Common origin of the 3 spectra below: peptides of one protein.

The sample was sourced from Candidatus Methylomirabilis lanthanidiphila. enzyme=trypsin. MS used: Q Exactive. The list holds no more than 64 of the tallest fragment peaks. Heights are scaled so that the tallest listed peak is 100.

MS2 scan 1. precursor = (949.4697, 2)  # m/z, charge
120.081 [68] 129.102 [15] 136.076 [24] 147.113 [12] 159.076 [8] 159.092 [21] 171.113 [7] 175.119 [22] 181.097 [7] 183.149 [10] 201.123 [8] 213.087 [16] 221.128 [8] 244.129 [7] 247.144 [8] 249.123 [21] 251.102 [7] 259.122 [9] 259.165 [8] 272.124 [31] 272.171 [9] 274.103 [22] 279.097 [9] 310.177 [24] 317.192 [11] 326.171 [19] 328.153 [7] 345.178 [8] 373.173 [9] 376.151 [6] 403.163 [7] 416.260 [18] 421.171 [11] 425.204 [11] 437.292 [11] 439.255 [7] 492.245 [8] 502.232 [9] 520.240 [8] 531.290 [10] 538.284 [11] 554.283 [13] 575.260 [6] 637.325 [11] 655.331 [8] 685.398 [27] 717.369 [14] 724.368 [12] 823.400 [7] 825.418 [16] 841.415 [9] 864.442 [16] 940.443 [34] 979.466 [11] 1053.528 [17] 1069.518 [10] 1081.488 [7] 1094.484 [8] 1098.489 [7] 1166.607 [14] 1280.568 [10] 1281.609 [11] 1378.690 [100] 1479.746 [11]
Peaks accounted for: 147.113 y1, 310.177 y2, 425.204 y3, 538.284 y4, 724.368 y5, 825.418 y6, 940.443 y7, 1053.528 y8, 1166.607 y9, 1378.690 y11, 1479.746 y12, 272.124 b3, 520.240 b5, 129.102 y1-H2O, 502.232 b5-H2O, 244.129 a3, 492.245 a5, 213.087 int(PD), 221.128 int(FT-CO), 247.144 int(VF), 249.123 int(FT), 251.102 int(DY-CO), 279.097 int(DY), 326.171 int(PDL), 403.163 int(DTW), 439.255 int(PDLI), 554.283 int(PDLID), 655.331 int(PDLIDT), 120.081 Imm-F, 136.076 Imm-Y, 159.092 Imm-W
ID: GDVFTPDLIDTWIDYK (99%)

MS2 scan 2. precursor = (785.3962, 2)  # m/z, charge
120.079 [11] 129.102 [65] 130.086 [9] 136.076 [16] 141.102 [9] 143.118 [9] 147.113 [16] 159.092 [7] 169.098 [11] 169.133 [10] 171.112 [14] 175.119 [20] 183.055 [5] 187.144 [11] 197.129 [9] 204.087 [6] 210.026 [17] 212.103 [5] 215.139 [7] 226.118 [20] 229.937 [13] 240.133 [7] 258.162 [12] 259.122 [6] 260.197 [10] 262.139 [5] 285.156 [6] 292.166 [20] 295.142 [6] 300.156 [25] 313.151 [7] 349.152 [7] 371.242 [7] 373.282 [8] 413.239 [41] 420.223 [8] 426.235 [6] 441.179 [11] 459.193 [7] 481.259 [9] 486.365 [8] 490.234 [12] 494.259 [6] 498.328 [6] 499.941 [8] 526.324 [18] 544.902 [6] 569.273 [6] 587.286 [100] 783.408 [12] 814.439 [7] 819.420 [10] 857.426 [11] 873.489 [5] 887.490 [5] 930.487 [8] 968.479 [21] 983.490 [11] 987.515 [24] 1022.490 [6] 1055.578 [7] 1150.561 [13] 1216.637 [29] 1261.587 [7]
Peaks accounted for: 147.113 y1, 262.139 y2, 490.234 y4, 587.286 y5, 783.408 y7, 1150.561 y10, 292.166 b2, 420.223 b3, 983.490 b8, 129.102 y1-H2O, 130.086 y1-NH3, 569.273 y5-H2O, 1261.587 y11-NH3, 349.152 int(QGY), 441.179 int(PPMD), 120.079 Imm-F, 136.076 Imm-Y
ID: YKQGYFPVPPMDK (99%)

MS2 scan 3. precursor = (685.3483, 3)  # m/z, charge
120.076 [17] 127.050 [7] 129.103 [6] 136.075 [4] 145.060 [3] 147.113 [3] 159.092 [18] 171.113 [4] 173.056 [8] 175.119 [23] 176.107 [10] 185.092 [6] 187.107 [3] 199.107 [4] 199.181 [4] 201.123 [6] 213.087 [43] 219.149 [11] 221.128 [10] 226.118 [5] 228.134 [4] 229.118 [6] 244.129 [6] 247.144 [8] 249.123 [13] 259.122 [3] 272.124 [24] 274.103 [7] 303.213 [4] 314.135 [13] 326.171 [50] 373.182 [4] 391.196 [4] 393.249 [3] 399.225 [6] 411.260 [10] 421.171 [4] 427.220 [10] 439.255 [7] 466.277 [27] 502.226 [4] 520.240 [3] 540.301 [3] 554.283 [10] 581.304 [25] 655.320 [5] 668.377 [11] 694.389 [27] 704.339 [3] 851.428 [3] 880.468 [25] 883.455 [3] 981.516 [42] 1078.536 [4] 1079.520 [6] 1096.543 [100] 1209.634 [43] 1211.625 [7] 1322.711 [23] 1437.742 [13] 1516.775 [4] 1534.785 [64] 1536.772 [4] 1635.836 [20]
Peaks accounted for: 175.119 y1, 303.213 y2, 466.277 y3, 581.304 y4, 694.389 y5, 880.468 y6, 981.516 y7, 1096.543 y8, 1209.634 y9, 1322.711 y10, 1437.742 y11, 1534.785 y12, 1635.836 y13, 173.056 b2, 272.124 b3, 520.240 b5, 1078.536 y8-H2O, 1079.520 y8-NH3, 1516.775 y12-H2O, 502.226 b5-H2O, 145.060 a2, 244.129 a3, 171.113 int(TP-CO), 185.092 int(PD-CO), 199.107 int(TP), 201.123 int(DL-CO), 213.087 int(PD), 219.149 int(VF-CO), 221.128 int(FT-CO), 229.118 int(DL), 247.144 int(VF), 249.123 int(FT), 314.135 int(TPD), 326.171 int(PDL), 427.220 int(TPDL), 439.255 int(PDLI), 554.283 int(PDLID), 136.075 Imm-Y, 159.092 Imm-W
ID: GDVFTPDLIDTWIDYKR (99%)

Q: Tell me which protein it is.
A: Glutamine synthetase (glnA, A0A564ZKI3).

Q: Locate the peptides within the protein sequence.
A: YKQGYFPVPPMDK (175-187), GDVFTPDLIDTWIDYK (433-448), GDVFTPDLIDTWIDYKR (433-449).

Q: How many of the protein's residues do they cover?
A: The protein has 471 residues and they cover 30 of them (6%).